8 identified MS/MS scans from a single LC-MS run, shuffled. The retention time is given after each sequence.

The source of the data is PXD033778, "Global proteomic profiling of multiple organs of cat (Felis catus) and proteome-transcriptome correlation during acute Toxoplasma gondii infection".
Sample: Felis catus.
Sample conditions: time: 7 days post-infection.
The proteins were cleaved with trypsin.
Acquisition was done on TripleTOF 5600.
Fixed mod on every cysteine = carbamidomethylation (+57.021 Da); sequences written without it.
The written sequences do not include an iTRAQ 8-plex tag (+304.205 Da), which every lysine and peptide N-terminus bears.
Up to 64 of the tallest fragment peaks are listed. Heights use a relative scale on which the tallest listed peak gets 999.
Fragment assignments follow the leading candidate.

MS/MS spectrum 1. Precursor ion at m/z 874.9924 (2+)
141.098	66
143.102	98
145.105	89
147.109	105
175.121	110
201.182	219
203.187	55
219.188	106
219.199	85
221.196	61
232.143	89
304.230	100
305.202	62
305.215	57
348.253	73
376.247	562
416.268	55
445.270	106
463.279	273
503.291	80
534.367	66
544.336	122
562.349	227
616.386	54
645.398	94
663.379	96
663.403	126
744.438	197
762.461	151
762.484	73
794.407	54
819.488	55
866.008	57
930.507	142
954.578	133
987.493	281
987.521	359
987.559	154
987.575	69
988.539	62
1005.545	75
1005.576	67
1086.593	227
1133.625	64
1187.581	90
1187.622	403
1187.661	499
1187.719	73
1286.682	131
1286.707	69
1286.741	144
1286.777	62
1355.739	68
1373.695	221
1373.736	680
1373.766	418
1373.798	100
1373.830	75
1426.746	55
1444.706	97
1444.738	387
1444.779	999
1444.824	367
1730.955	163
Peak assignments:
175.121  y1
232.143  y2
416.268  y4
503.291  y5
616.386  y6
744.438  y7
930.507  y9
987.521  y10
1086.593  y11
1187.622  y12
1286.707  y13
1373.736  y14
376.247  b1
463.279  b2
562.349  b3
663.403  b4
762.461  b5
819.488  b6
1005.545  b8
1133.625  b9
1355.739  y14-H2O
445.270  b2-H2O
544.336  b3-H2O
645.398  b4-H2O
987.559  b8-H2O
348.253  a1
305.215  intact tag
First choice: ASVTVGGEQISAIGR
Match probability: 0.99
Competing matches: none
Elution time: 27.1 minutes

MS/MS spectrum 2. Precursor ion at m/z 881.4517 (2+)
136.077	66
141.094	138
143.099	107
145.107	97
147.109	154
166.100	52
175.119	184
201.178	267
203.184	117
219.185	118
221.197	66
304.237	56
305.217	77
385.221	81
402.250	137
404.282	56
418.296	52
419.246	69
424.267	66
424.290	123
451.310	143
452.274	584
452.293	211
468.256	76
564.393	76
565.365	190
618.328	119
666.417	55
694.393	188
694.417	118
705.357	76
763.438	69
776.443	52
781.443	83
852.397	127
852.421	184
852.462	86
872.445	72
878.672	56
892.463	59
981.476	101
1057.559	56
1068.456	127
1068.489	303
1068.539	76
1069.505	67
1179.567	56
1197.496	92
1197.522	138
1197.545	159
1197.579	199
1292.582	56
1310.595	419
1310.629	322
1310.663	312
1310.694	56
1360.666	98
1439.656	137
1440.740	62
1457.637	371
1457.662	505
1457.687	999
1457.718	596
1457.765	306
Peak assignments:
175.119  y1
402.250  y3
618.328  y5
705.357  y6
852.421  y7
981.476  y8
1068.489  y9
1197.545  y10
1310.629  y11
452.274  b1
565.365  b2
694.417  b3
781.443  b4
1057.559  b6
1360.666  b9
385.221  y3-NH3
763.438  b4-H2O
892.463  b5-H2O
1457.662  b10-NH3
424.290  a1
666.417  a3
872.445  parent-H2O++
305.217  intact tag
First choice: FLESEFSSENLR
Match probability: 0.99
Competing matches: none
Elution time: 38.4 minutes

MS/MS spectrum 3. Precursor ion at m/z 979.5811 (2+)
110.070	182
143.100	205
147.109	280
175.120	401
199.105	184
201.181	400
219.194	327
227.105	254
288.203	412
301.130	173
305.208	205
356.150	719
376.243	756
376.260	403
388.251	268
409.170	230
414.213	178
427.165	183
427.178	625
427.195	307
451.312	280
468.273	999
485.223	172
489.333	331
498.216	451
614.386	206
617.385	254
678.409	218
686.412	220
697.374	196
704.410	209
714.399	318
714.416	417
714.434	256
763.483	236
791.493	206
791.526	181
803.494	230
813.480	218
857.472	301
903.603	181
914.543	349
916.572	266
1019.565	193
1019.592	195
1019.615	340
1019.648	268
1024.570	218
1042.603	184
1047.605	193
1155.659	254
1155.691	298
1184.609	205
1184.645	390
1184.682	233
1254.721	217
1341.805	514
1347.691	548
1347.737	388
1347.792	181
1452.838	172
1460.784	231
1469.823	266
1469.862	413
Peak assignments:
175.120  y1
288.203  y2
714.416  y6
813.480  y7
914.543  y8
1042.603  y9
1155.659  y10
1254.721  y11
1469.823  y13
376.243  b1
489.333  b2
617.385  b3
803.494  b5
916.572  b6
1341.805  b10
697.374  y6-NH3
1024.570  y9-H2O
686.412  b4-H2O
First choice: ALQSVLQTVPLSELR
Match probability: 0.99
Competing matches: none
Elution time: 50.6 minutes

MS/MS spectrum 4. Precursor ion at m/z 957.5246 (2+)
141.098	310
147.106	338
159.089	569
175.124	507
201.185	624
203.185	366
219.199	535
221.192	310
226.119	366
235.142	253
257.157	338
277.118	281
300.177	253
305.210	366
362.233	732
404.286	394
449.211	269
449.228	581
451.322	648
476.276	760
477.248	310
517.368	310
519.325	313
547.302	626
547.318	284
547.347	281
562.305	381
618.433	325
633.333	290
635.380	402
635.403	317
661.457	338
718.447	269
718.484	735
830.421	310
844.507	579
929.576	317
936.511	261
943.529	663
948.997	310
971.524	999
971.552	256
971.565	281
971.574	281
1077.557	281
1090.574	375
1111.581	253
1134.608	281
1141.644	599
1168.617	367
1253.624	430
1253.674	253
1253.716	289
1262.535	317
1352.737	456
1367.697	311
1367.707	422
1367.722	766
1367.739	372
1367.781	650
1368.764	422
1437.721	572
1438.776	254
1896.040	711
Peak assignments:
633.333  y5
971.524  y8
1141.644  y10
1367.739  y12
1438.776  y13
362.233  b1
476.276  b2
547.318  b3
830.421  b6
943.529  b7
1168.617  b9
257.157  y2-NH3
1253.674  y11-NH3
519.325  a3
948.997  parent-NH3++
305.210  intact tag
First choice: GNAPEGLPQLMEVVR
Match probability: 0.99
Competing matches: none
Elution time: 41.7 minutes

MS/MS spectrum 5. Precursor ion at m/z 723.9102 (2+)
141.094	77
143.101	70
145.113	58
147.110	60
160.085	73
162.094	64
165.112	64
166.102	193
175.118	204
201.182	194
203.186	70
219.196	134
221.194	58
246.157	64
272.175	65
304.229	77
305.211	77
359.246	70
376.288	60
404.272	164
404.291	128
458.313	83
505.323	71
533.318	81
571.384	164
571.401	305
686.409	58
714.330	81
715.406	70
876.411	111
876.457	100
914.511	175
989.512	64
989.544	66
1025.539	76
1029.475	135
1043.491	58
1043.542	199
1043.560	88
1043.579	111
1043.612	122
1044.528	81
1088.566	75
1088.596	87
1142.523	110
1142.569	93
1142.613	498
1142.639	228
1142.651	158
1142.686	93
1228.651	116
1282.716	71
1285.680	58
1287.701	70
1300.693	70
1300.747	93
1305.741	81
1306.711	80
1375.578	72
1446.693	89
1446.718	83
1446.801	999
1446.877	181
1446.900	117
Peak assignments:
175.118  y1
246.157  y2
359.246  y3
458.313  y4
571.384  y5
686.409  y6
914.511  y8
1043.542  y9
404.272  b1
533.318  b2
989.512  b6
1088.596  b7
1025.539  y9-H2O
376.288  a1
505.323  a2
715.406  parent-NH3++
305.211  intact tag
First choice: VENNDLVIAR
Match probability: 0.99
Competing matches: none
Elution time: 24.1 minutes

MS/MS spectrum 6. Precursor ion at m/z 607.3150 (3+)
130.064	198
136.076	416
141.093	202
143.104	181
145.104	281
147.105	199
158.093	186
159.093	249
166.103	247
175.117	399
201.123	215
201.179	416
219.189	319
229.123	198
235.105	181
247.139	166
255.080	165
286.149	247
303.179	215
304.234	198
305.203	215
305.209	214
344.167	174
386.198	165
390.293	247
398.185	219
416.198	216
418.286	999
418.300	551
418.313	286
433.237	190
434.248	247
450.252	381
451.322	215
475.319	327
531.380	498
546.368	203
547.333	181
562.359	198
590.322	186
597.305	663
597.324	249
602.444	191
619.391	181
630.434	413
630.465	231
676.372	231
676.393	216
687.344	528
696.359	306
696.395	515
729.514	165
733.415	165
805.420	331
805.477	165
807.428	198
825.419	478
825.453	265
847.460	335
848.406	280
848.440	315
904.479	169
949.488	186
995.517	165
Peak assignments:
175.117  y1
303.179  y2
450.252  y3
597.305  y4
696.395  y5
825.419  y6
418.300  b1
475.319  b2
562.359  b3
733.415  b5
848.440  b6
995.517  b7
158.093  y1-NH3
286.149  y2-NH3
807.428  y6-H2O
First choice: LGSGNDFEVFFQR
Match probability: 0.99
Competing matches: none
Elution time: 45.2 minutes

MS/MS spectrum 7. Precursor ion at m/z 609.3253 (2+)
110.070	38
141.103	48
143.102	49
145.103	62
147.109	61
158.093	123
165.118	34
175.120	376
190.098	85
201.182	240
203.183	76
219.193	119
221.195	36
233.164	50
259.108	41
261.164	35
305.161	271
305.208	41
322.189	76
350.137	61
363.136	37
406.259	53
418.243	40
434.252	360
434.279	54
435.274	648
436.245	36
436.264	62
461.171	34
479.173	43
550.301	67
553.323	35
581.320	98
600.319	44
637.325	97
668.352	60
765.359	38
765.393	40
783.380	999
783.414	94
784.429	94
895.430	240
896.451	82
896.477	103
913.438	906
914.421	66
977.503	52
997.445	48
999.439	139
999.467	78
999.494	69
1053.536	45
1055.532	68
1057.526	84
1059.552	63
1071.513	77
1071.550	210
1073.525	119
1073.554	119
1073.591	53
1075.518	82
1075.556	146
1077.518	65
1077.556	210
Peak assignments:
175.120  y1
322.189  y2
435.274  y3
550.301  y4
637.325  y5
434.252  b1
581.320  b2
668.352  b3
783.380  b4
896.477  b5
158.093  y1-NH3
305.161  y2-NH3
418.243  y3-NH3
765.359  b4-H2O
406.259  a1
553.323  a2
600.319  parent-H2O++
350.137  int FSD
First choice: EFSDIFR
Match probability: 0.99
Competing matches: none
Elution time: 36.0 minutes

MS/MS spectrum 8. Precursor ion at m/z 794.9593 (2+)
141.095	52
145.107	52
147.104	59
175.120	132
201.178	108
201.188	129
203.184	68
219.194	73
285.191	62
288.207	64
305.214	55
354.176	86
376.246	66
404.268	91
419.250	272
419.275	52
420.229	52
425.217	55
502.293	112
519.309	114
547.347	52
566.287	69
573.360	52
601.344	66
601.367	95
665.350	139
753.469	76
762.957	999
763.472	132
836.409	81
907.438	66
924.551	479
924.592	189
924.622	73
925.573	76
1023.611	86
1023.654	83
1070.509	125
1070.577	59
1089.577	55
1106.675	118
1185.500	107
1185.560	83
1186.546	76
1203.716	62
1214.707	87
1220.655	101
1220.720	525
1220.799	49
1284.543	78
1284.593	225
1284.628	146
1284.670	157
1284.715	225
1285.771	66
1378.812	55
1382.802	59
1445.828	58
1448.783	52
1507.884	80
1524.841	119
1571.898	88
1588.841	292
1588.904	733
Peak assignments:
175.120  y1
288.207  y2
924.551  y8
1023.611  y9
419.250  b1
566.287  b2
665.350  b3
1089.577  b7
1284.670  b9-NH3
762.957  parent-CH4SO++
1588.904  parent
First choice: NM[+15.9949]VPQQALVIR
Match probability: 0.99
Competing matches: none
Elution time: 24.7 minutes